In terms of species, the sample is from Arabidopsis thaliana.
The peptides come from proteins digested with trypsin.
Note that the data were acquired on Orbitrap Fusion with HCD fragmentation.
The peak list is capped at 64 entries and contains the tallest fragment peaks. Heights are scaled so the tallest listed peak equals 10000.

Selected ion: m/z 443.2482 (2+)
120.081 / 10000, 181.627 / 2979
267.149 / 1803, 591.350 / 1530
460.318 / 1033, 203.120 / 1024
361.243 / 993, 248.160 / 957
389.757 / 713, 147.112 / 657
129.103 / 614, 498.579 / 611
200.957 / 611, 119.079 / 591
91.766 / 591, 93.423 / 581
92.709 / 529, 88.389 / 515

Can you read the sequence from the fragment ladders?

The precursor at m/z 443.2482 with charge 2+ has a neutral mass of 884.482 Da.

y ladder, starting at 19.018 for water plus a proton, read from the C-terminus:
y1 147.112: +128.094 = K
y2 248.160: +101.048 = T
y3 361.243: +113.083 = L/I
y5 591.350: +230.107 = perhaps E + T, or M + V (order unknown)
From the final y ion to the full peptide (MH+): 294.14 = perhaps F + F

Putting the steps together: [294.14 Da][230.107 Da]LTK. This is not a full sequence. L is written for L/I.

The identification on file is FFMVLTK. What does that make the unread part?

294.14 = FF (calculated 294.137)
230.107 = MV (calculated 230.109)
Peptide mass: 884.483 Da (calculated).

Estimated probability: 0.98
Ions assigned: 120.081 imm F; 267.149 a2; 591.350 y5; 361.243 y3; 248.160 y2; 147.112 y1; 129.103 y1-H2O